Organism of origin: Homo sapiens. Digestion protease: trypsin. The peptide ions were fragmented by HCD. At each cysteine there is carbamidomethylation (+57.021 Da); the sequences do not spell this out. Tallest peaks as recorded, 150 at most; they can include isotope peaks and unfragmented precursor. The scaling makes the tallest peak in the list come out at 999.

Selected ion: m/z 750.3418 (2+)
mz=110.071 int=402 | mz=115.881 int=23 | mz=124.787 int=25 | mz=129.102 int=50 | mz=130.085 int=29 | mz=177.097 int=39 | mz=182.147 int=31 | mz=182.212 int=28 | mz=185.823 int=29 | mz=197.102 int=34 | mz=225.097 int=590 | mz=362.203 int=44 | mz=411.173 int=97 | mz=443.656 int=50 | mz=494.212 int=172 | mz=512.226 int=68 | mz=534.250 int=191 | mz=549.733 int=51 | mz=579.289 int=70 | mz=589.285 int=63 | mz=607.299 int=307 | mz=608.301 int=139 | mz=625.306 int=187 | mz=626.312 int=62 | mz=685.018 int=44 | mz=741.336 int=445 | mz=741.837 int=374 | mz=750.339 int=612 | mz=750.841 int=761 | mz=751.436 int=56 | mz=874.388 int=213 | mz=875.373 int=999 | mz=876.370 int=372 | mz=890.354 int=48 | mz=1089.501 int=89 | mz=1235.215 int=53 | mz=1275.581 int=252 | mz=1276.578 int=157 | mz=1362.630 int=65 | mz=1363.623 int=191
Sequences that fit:
  HSWTIPEDGN(deam)SQK | fairly confident, 95%
Modifications: deamidation on N10
Elemental formula: C64H94N18O24
Cleavages seen: 6 of 12
Source protein: Multimerin-1 (MMRN1, Q13201)
Organism: Homo sapiens
Measured neutral mass: 1498.669 Da
Residues the ladder does not order: H1-S2, P6-D8, G9-N10, S11-K13
Annotated peaks:
110.071 imm(H)
129.102 y1-H2O
130.085 y1-NH3
197.102 a2
225.097 b2
362.203 y3
411.173 b3
494.212 b4-H2O
512.226 b4
534.250 y5
607.299 b5-H2O
608.301 b5-H2O M+1
625.306 b5
626.312 b5 M+1
741.336 p-H2O++
741.837 p-H2O++ M+1
750.339 p++
750.841 p++ M+1
875.373 y8
876.370 y8 M+1
1089.501 y10
1275.581 y11
1276.578 y11 M+1